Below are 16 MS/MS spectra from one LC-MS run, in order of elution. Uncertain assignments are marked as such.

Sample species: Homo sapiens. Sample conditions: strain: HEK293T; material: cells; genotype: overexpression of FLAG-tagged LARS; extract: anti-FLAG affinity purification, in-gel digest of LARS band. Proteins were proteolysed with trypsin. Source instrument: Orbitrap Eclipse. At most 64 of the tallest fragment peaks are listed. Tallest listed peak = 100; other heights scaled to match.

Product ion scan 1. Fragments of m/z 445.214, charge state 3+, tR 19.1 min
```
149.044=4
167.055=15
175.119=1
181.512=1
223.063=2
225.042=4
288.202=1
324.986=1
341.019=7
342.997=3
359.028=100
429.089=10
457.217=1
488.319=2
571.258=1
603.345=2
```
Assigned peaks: 175.119 is y1 | 288.202 is y2 | 457.217 is b4 | 488.319 is y4 | 571.258 is b5 | 603.345 is y5
Top hit: RQGDNC[Carbamidomethyl]DSIIR
Estimated probability: 0.90
Calculated mass: 1332.6204 Da

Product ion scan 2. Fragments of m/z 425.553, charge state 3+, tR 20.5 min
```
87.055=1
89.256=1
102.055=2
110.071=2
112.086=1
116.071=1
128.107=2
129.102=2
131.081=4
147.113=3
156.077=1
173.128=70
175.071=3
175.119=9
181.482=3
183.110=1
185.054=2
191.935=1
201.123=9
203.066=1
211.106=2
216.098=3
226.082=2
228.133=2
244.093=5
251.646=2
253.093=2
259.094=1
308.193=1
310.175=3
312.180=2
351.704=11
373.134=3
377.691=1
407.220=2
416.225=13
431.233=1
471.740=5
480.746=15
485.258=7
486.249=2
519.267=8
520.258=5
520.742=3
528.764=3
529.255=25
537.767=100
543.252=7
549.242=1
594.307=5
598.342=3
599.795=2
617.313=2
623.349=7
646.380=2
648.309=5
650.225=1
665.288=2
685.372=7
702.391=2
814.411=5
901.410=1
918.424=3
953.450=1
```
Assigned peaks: 87.055 is immonium N | 102.055 is immonium E | 112.086 is immonium R-NH3 | 173.128 is a2 | 175.119 is y1 | 183.110 is b2-H2O | 201.123 is b2 | 216.098 is NE-CO internal | 226.082 is NE-H2O internal | 228.133 is LN internal | 244.093 is NE internal | 251.646 is y4++ | 259.094 is EE internal | 351.704 is y6++ | 373.134 is NEE internal | 407.220 is y7-H2O++ | 416.225 is y7++ | 471.740 is y8-H2O++ | 480.746 is y8++ | 485.258 is y4-NH3 | 528.764 is y9-H2O++ | 529.255 is y9-NH3++ | 537.767 is y9++ | 594.307 is y10++ | 598.342 is y5-NH3 | 685.372 is y6-NH3 | 814.411 is y7-NH3
Top hit: SLNEESLGNRR
Estimated probability: 0.99
Calculated mass: 1273.6375 Da

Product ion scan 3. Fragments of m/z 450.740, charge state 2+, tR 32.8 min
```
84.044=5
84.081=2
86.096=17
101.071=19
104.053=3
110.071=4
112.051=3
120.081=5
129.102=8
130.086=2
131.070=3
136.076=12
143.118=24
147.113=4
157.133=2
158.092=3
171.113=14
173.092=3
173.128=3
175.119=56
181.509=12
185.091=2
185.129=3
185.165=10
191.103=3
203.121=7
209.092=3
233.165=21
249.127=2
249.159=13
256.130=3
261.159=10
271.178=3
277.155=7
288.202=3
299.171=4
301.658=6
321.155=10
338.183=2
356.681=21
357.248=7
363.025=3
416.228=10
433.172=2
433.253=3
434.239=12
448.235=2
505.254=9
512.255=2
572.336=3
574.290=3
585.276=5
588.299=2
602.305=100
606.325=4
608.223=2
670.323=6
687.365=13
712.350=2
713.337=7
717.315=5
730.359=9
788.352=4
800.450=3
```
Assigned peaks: 84.044 is immonium Q-NH3 | 86.096 is immonium L/I | 101.071 is immonium Q | 143.118 is a2 | 158.092 is y1-NH3 | 171.113 is b2 | 175.119 is y1 | 271.178 is a3 | 288.202 is y2 | 299.171 is b3 | 301.658 is y5++ | 448.235 is y3 | 505.254 is y4 | 585.276 is y5-NH3 | 602.305 is y5 | 713.337 is y6-NH3 | 730.359 is y6
Top hit: GLQPGC[Carbamidomethyl]LR
Estimated probability: 0.99
Calculated mass: 899.4647 Da

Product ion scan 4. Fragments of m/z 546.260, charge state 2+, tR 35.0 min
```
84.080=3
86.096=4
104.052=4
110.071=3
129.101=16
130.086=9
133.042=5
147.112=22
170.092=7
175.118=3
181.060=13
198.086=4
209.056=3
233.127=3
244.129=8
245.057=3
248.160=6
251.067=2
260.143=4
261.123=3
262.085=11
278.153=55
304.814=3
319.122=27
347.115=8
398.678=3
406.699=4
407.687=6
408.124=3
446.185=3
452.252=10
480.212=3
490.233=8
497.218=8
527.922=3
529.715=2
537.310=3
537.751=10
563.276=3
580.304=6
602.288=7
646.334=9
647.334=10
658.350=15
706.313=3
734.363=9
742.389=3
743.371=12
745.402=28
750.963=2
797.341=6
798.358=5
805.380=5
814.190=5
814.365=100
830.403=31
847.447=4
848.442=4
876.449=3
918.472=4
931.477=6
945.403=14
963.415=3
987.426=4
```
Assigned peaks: 84.080 is immonium K-NH3 | 104.052 is immonium M | 129.101 is y1-H2O | 130.086 is y1-NH3 | 133.042 is a1 | 147.112 is y1 | 260.143 is y2-H2O | 261.123 is y2-NH3 | 278.153 is y2 | 319.122 is a2 | 347.115 is b2 | 398.678 is b6-H2O++ | 407.687 is b6++ | 446.185 is b3 | 490.233 is y4 | 537.751 is p-NH3++ | 602.288 is b4 | 646.334 is y5 | 745.402 is y6 | 797.341 is b6-NH3 | 814.365 is b6 | 931.477 is y7 | 945.403 is b7
Top hit: C[Carbamidomethyl]WVRPDMK
Estimated probability: 0.99
Calculated mass: 1090.5052 Da

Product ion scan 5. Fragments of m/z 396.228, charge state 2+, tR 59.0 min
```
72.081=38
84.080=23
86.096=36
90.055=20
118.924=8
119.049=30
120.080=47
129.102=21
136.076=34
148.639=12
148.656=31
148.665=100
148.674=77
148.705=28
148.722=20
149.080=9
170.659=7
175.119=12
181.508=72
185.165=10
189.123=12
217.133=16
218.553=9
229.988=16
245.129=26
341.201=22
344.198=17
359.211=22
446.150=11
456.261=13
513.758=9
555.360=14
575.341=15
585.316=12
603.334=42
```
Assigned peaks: 72.081 is immonium V | 84.080 is immonium K-NH3 | 90.055 is y1 | 120.080 is immonium F | 189.123 is y2 | 341.201 is b3-H2O | 344.198 is PFV internal | 359.211 is b3 | 456.261 is b4 | 585.316 is b5-H2O | 603.334 is b5
Top hit: KVMPFVA
Estimated probability: 0.95
Calculated mass: 790.4411 Da

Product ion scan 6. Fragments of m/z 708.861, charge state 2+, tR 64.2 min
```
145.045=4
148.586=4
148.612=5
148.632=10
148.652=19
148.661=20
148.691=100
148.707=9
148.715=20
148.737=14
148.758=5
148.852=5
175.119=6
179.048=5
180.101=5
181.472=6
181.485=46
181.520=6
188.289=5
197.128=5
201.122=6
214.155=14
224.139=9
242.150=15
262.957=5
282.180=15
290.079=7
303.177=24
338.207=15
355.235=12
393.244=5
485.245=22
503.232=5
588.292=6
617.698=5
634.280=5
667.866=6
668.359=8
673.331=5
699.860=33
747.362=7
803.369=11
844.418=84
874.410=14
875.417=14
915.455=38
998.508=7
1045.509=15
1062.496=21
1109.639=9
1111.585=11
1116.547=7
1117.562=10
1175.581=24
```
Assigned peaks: 175.119 is y1 | 201.122 is LS internal | 214.155 is a2 | 224.139 is b2-H2O | 242.150 is b2 | 282.180 is APL internal | 303.177 is y2 | 338.207 is b3-NH3 | 355.235 is b3 | 485.245 is b4-NH3 | 588.292 is y10++ | 634.280 is y5 | 699.860 is p-H2O++ | 747.362 is y6 | 844.418 is y7 | 915.455 is y8 | 1062.496 is y9 | 1175.581 is y10
Top hit: QLLM[Oxidation]APLSEDQR
Estimated probability: 0.99
Calculated mass: 1415.7079 Da

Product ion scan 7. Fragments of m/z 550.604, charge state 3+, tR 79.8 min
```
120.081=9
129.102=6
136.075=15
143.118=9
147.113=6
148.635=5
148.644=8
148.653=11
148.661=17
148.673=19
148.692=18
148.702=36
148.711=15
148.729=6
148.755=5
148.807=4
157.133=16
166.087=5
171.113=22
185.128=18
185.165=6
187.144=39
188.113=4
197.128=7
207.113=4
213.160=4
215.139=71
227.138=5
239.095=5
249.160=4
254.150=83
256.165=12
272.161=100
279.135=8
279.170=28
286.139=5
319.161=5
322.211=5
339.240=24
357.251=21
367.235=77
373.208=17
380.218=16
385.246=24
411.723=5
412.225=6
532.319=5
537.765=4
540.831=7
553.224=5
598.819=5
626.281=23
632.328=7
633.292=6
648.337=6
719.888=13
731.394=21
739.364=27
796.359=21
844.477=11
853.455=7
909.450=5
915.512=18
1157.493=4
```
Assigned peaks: 129.102 is y1-H2O | 147.113 is y1 | 157.133 is a2 | 185.128 is b2 | 254.150 is b3-H2O | 272.161 is b3 | 286.139 is STP internal | 373.208 is b4 | 796.359 is y6
Top hit: ALSTPPNTAELM[Oxidation]EMK at M+1
Estimated probability: 0.20
Runners-up: ALSTPPNTAELMEM[Oxidation]K at M+1 (0.20)

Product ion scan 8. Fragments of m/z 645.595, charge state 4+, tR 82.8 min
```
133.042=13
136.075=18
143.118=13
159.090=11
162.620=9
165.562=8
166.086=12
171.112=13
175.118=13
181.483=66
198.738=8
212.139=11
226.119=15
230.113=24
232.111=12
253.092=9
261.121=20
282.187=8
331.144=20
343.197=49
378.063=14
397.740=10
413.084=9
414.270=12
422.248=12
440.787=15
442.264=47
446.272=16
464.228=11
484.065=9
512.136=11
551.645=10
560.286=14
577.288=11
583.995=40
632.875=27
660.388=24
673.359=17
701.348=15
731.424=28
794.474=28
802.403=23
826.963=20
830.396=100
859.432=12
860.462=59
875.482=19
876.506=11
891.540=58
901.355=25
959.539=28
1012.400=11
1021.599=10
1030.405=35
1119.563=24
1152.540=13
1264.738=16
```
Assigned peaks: 136.075 is immonium Y | 159.090 is immonium W | 397.740 is y7++ | 422.248 is y11+++ | 446.272 is y8++ | 464.228 is b7++ | 551.645 is y14+++ | 583.995 is y15+++ | 632.875 is y11++ | 673.359 is a5 | 701.348 is b5 | 794.474 is y7 | 802.403 is a6 | 826.963 is y14++ | 830.396 is b6 | 875.482 is y15++ | 891.540 is y8 | 1152.540 is b9 | 1264.738 is y11
Top hit: WRPNFEPPQYPYIPAHITKPK
Estimated probability: 0.90
Calculated mass: 2578.3485 Da

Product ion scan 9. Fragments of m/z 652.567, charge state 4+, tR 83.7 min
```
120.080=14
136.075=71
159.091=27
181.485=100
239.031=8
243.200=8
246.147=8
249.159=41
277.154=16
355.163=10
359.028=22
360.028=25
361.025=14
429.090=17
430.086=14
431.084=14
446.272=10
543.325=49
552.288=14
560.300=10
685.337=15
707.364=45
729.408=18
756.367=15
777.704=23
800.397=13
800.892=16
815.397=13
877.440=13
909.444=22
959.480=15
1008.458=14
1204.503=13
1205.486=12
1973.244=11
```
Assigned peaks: 136.075 is immonium Y | 159.091 is immonium W | 249.159 is a2 | 277.154 is b2 | 355.163 is PEQ internal | 446.272 is y4 | 543.325 is y5 | 685.337 is y17+++ | 707.364 is y12++ | 729.408 is y6 | 777.704 is y19+++ | 800.397 is y13++ | 800.892 is y13++ 13C | 815.397 is y20+++ | 877.440 is y15-CH4SO++ | 909.444 is y15++ | 1008.458 is b8
Top hit: YLYNHVAM[Oxidation]WPEQSDKWPTAVR
Estimated probability: 0.90
Calculated mass: 2606.2376 Da

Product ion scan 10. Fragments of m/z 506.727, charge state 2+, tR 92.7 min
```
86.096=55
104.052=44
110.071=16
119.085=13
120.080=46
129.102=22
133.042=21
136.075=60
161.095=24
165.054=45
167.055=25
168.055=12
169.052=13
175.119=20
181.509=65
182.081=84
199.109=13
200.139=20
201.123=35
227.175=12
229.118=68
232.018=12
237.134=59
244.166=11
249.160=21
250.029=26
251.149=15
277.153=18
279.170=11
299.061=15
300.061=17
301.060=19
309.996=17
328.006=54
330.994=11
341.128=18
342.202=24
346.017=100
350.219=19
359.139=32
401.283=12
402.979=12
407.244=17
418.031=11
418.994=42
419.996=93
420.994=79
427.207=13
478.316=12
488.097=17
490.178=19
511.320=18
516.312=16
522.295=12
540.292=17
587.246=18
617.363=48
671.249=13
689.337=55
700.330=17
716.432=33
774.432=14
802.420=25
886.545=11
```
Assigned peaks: 86.096 is immonium L/I | 104.052 is immonium M | 133.042 is immonium C(cam) | 136.075 is immonium Y | 182.081 is y1 | 201.123 is a2 | 229.118 is b2 | 341.128 is PTC[Carbamidomethyl]-H2O internal | 342.202 is b3 | 359.139 is PTC[Carbamidomethyl] internal | 490.178 is PTC[Carbamidomethyl]M internal | 522.295 is b5-H2O | 671.249 is y5 | 700.330 is b6
Top hit: VELPTC[Carbamidomethyl]MY
Estimated probability: 0.75

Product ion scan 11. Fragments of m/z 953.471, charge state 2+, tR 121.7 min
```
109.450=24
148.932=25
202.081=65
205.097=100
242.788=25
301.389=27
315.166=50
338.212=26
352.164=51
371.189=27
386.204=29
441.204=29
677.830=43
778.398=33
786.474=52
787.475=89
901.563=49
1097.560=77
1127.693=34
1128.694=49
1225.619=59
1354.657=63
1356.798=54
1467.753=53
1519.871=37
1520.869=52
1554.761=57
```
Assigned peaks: 205.097 is y1 | 352.164 is y2 | 371.189 is LQE internal | 677.830 is b13++ | 1097.560 is b11 | 1225.619 is b12 | 1354.657 is b13 | 1467.753 is b14 | 1554.761 is b15
Top hit: LDRDPASGTALQEISFW
Estimated probability: 0.90
Calculated mass: 1904.9268 Da

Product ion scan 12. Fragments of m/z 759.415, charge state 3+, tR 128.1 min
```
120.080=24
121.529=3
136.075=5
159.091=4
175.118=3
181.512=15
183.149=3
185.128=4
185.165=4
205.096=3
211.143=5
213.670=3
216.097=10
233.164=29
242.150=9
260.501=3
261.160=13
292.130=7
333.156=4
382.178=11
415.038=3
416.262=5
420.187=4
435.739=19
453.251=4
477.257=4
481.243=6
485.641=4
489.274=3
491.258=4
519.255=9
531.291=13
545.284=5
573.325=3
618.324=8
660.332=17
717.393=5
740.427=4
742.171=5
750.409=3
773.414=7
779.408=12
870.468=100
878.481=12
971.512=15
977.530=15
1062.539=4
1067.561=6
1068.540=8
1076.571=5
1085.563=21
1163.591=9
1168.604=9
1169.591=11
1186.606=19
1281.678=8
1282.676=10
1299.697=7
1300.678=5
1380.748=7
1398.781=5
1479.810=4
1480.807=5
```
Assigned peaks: 120.080 is immonium F | 175.118 is y1 | 183.149 is PL-CO internal | 205.096 is GF internal | 211.143 is PL internal | 216.097 is TN internal | 233.164 is a2 | 242.150 is QL internal | 261.160 is b2 | 292.130 is SGF internal | 333.156 is GFQ internal | 416.262 is y3 | 420.187 is SGFQ internal | 435.739 is y7++ | 477.257 is y8-H2O++ | 531.291 is y4 | 660.332 is y5 | 773.414 is y6 | 779.408 is b7 | 870.468 is y7 | 878.481 is b8 | 971.512 is y8 | 977.530 is b9 | 1067.561 is y9-H2O | 1068.540 is y9-NH3 | 1085.563 is y9 | 1168.604 is y10-H2O | 1169.591 is y10-NH3 | 1186.606 is y10 | 1281.678 is y11-H2O | 1282.676 is y11-NH3 | 1299.697 is y11 | 1380.748 is y12-H2O | 1398.781 is y12 | 1479.810 is y13-H2O | 1480.807 is y13-NH3
Top hit: FLSGFQVVVLTNTPLEDQLR
Estimated probability: 0.99
Calculated mass: 2275.2212 Da

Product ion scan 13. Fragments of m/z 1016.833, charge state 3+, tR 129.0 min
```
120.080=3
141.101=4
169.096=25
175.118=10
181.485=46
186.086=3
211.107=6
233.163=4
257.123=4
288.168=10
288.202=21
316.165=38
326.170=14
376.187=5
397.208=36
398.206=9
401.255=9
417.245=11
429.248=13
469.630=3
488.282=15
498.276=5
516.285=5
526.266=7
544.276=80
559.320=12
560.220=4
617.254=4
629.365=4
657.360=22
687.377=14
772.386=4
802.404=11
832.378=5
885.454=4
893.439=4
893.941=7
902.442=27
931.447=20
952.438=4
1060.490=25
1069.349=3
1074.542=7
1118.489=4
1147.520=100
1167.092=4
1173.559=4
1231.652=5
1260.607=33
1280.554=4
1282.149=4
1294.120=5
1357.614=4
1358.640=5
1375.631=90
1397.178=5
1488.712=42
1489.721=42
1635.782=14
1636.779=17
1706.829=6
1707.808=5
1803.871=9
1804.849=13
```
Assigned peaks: 175.118 is y1 | 417.245 is y3 | 488.282 is y4 | 526.266 is b5 | 1358.640 is y24++ | 1488.712 is y26++ | 1707.808 is b15 | 1804.849 is b16
Top hit: AYPPPHPNQAHHSLC[Carbamidomethyl]PAEELALEALER at M+1
Estimated probability: 0.25

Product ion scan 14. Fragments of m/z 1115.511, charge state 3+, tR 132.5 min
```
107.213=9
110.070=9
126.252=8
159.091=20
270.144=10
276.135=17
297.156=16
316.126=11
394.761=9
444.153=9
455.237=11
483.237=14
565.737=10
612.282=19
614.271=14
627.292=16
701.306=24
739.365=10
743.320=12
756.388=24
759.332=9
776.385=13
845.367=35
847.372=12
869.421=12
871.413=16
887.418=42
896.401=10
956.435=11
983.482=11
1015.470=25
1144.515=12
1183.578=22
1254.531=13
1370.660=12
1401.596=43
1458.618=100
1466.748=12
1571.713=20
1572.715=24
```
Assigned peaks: 110.070 is immonium H | 159.091 is immonium W | 276.135 is FQ internal | 297.156 is PAQ internal | 444.153 is GPC[Carbamidomethyl]E internal | 455.237 is y3 | 483.237 is PAQW internal | 612.282 is PAQWE internal | 627.292 is y5 | 701.306 is y12++ | 739.365 is b8-NH3 | 756.388 is b8 | 845.367 is y7 | 869.421 is b9-H2O | 887.418 is b9 | 1015.470 is y9 | 1144.515 is y10 | 1183.578 is b12 | 1401.596 is y12 | 1458.618 is y13 | 1571.713 is y14 | 1572.715 is y14 13C
Top hit: IAGTNAEVMPAQWEFQIGPC[Carbamidomethyl]EGISMGDHLW
Estimated probability: 0.90
Calculated mass: 3343.5100 Da

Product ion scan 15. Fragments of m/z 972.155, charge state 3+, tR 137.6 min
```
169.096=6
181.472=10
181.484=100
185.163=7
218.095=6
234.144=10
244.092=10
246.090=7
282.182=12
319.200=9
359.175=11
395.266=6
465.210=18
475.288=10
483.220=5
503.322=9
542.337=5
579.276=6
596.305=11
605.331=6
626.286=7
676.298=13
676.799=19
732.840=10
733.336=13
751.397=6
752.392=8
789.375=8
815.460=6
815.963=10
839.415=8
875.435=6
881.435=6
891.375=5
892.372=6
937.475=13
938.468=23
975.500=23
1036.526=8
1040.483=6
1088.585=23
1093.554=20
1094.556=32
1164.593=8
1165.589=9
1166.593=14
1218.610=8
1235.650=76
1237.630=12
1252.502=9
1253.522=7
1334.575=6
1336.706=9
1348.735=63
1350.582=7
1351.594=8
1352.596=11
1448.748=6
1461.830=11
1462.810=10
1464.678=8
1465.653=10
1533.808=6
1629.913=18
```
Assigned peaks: none made
Top hit: unidentified

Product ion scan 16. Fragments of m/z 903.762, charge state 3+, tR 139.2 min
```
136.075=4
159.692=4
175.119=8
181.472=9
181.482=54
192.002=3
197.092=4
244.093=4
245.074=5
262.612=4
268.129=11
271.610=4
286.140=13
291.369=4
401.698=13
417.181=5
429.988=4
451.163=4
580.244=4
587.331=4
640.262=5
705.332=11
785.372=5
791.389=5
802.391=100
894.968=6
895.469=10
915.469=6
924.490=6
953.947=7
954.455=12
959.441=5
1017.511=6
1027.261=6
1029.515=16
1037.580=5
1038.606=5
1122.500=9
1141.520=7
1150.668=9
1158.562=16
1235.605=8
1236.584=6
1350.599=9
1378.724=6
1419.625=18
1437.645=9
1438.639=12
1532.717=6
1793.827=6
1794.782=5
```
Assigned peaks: 136.075 is immonium Y | 175.119 is y1 | 244.093 is EN internal | 401.698 is y6++ | 705.332 is y5 | 785.372 is y6-NH3 | 802.391 is y6 | 915.469 is y7 | 954.455 is b16++ | 1029.515 is y8 | 1141.520 is y9-NH3 | 1158.562 is y9 | 1236.584 is b10 | 1438.639 is b12 | 1794.782 is b15
Top hit: [Carbamyl]-ATAMYLEHYLDSIENLPC[Carbamidomethyl]ELQR
Estimated probability: 0.25